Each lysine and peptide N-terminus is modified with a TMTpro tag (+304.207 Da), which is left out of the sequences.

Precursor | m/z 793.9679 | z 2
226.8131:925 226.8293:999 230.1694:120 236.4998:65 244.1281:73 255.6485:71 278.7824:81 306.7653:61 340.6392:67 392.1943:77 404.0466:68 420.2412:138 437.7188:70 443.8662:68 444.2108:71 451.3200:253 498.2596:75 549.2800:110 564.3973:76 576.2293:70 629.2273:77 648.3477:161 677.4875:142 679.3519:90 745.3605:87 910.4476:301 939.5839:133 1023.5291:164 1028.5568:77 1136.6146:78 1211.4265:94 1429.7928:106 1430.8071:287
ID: DEVFDLLK
Probability: 99%
PTMs: only the fixed ones
Matched intensity: 28%
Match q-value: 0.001
Protein's organism: Bdellovibrio bacteriovorus
Order taken from the database: F4-D5
Assignments: 420.2412 [b1] | 451.3200 [y1] | 549.2800 [b2] | 648.3477 [b3] | 677.4875 [y3] | 910.4476 [b5] | 939.5839 [y5] | 1023.5291 [b6] | 1136.6146 [b7]

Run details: Biological source: Bdellovibrio bacteriovorus HD100. Recorded for this sample: strain: HD100 and K-12 MG1655; material: cell pellet; genotype: wild type; medium: Ca/HEPES buffer. Digestion enzyme: trypsin. Acquired on Orbitrap Fusion Lumos.